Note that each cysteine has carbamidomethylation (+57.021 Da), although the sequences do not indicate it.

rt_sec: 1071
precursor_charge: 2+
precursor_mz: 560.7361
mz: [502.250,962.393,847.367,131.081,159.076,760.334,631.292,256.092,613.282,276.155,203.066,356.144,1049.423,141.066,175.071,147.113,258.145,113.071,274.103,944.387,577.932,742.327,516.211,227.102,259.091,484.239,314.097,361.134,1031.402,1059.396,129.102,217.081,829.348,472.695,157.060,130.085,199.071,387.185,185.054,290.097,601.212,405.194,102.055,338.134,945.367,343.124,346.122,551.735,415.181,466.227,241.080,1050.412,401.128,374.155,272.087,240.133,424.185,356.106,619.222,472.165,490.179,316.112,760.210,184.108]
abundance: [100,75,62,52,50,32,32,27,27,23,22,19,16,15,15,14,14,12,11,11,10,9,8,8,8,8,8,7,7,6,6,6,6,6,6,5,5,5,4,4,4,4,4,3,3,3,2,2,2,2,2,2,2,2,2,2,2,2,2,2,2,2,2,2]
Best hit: ASDSEEPEEK (confidence 99%)
PTMs: none; Calculated mass: 1119.4568 Da; Intensity explained: 92%; Protein: Endoplasmic reticulum junction formation protein lunapark (LNPK, Q9C0E8); Protein positions: 383-392; Order not shown by the fragments: none
Assigned peaks: 102.055 is E immonium | 129.102 is y_1-H2O | 130.085 is y_1-NH3 | 131.081 is a_2 | 141.066 is b_2-H2O | 147.113 is y_1 | 159.076 is b_2 | 175.071 is SD-CO internal | 185.054 is SD-H2O internal | 199.071 is SE-H2O internal | 203.066 is SD internal | 217.081 is SE internal | 227.102 is EP internal | 241.080 is EE-H2O internal | 256.092 is b_3-H2O | 258.145 is y_2-H2O | 259.091 is EE internal | 272.087 is SDS-H2O internal | 274.103 is b_3 | 276.155 is y_2 | 290.097 is SDS internal | 338.134 is EEP-H2O internal | 343.124 is b_4-H2O | 346.122 is SEE internal | 356.144 is EEP internal | 361.134 is b_4 | 387.185 is y_3-H2O | 405.194 is y_3 | 415.181 is y_7-H2O 2+ | 424.185 is y_7 2+ | 472.165 is b_5-H2O | 472.695 is y_8-H2O 2+ | 484.239 is y_4-H2O | 490.179 is b_5 | 502.250 is y_4 | 516.211 is y_9-H2O 2+ | 551.735 is precursor-H2O 2+ | 601.212 is b_6-H2O | 613.282 is y_5-H2O | 619.222 is b_6 | 631.292 is y_5 | 742.327 is y_6-H2O | 760.334 is y_6 | 829.348 is y_7-H2O | 847.367 is y_7 | 944.387 is y_8-H2O | 945.367 is y_8-NH3 | 962.393 is y_8 | 1049.423 is y_9

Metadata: The specimen is from Homo sapiens. Sample conditions: material: colorectal tissue, microdissected cells (FFPE); clinical group: adenoma. The proteins had been digested by trypsin. Frag. method: HCD.